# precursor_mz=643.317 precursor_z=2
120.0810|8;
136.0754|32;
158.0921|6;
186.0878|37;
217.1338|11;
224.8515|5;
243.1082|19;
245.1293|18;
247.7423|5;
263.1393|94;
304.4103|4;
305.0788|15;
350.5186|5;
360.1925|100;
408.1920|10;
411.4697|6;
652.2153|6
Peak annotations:
263.1393  y2
360.1925  y3
186.0878  b2
243.1082  b3
245.1293  y2-H2O
158.0921  a2
408.1920  internal YPF
120.0810  F immonium
136.0754  Y immonium
Plausible peptides:
- NAGYPFYLPPF	0.75
- anything else	0.25
Observed mass: 1284.619 Da

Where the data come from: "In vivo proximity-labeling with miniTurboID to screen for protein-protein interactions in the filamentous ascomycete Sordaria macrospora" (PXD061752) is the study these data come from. The sample was sourced from Sordaria macrospora. Experimental condition: material: mycelium, biotin affinity-enriched proteins; medium: Biomalt maize medium. The protease here was trypsin. Spectrometer: Q Exactive HF. Processing: isotope clusters collapsed and converted to charge 1; other peaks left as measured.